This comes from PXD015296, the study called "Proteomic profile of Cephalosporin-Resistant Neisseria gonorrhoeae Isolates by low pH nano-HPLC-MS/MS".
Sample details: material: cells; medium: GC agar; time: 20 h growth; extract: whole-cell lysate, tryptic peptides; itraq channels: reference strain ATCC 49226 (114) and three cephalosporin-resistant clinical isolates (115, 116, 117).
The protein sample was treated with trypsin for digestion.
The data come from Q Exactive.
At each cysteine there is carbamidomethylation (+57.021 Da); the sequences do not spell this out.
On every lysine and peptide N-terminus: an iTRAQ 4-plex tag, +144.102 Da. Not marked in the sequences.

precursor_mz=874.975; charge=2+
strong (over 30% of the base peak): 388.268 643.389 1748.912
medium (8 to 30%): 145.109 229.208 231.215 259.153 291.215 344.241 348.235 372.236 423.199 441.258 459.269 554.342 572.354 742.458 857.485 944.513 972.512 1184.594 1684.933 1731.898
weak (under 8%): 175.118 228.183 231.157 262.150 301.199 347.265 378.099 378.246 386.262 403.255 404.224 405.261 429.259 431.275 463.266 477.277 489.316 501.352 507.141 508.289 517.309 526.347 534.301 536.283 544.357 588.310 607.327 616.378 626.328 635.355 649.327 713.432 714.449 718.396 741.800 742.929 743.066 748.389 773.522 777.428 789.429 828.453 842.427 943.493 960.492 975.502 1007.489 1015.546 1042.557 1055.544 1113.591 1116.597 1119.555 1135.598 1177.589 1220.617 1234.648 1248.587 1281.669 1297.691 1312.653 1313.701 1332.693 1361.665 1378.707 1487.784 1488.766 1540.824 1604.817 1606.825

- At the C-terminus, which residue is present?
  K, that is, lysine.

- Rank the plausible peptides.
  {"GGISIAVDDM[Oxidation]EIPK": 0.99}

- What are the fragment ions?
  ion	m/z
y2	388.268
b6	643.389
b4-H2O	441.258
b4	459.269
b3	372.236
a3	344.241
y1	291.215
b5-H2O	554.342
b5	572.354
b9	972.512
intact tag	145.109
b7	742.458
a9	944.513
b2	259.153
b8	857.485
b11-CH4SO	1184.594
a5	544.357
b11	1248.587
y3	501.352
b12	1361.665
a4	431.275
y9	1177.589
y9-CH4SO	1113.591
y6-CH4SO	828.453
y8-CH4SO	1042.557
b10-CH4SO	1055.544
y5-CH4SO	713.432
a2	231.157
y11-CH4SO	1313.701
DDM[Oxidation]E internal	507.141
DDM[Oxidation] internal	378.099
y7	1007.489
b10	1119.555
y5	777.428

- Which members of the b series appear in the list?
  b2, b3, b4, b5, b6, b7, b8, b9, b10, b11 and b12.

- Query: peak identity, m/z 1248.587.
  The annotation at m/z 1248.587 is b11, which stands for the first 11 residues (GGISIAVDDME), charge 1+.